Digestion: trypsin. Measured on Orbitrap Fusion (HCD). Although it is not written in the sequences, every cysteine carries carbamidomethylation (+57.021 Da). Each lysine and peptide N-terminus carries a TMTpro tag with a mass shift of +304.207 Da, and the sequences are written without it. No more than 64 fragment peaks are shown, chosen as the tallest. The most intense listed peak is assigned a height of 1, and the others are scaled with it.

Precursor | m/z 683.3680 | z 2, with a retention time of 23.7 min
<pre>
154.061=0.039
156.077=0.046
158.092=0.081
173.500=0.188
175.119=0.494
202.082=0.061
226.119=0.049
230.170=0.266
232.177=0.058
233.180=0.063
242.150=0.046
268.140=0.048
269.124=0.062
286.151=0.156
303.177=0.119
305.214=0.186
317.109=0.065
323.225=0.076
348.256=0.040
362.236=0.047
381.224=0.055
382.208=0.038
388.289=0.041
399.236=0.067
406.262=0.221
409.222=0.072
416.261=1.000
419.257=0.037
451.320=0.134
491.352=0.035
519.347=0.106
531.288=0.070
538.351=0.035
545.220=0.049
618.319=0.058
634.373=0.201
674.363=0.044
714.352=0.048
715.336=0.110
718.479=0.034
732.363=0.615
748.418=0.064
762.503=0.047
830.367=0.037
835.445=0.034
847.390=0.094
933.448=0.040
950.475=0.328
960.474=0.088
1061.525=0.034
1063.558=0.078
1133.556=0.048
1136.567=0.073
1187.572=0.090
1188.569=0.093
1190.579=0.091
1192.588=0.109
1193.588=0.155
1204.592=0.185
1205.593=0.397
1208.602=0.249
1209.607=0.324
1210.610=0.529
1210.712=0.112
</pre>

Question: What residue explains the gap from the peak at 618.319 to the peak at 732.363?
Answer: gap=114.044; residue=asparagine (N); residue mass=114.043

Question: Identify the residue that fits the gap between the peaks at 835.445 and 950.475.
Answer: The gap amounts to 115.030; the matching residue is aspartate (D) at residue mass 115.027.

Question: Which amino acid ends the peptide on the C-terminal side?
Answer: R, arginine.

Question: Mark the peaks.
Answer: 175.119 y_1 +R, 303.177 y_2 +Q, 416.261 y_3 +L, 531.288 y_4 +D, 618.319 y_5 +S, 732.363 y_6 +N, 847.390 y_7 +D, 960.474 y_8 +L, 406.262 b_1 +T, 519.347 b_2 +L, 634.373 b_3 +D, 748.418 b_4 +N, 835.445 b_5 +S, 950.475 b_6 +D, 1063.558 b_7 +L, 158.092 y_1-NH3, 286.151 y_2-NH3, 399.236 y_3-NH3, 714.352 y_6-H2O, 715.336 y_6-NH3, 830.367 y_7-NH3, 933.448 b_6-NH3, 491.352 a_2, 674.363 p-H2O++, 202.082 internal NS, 242.150 internal LQ, 317.109 internal DNS, 305.214 cleaved tag

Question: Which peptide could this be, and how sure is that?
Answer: TLDNSDLQR, secure

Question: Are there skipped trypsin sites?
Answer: None.

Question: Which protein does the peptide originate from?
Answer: ArfGAP with GTPase domain, ankyrin repeat and PH domain 1 (Agap1, A0A8I6AWZ3), residues 465 to 473.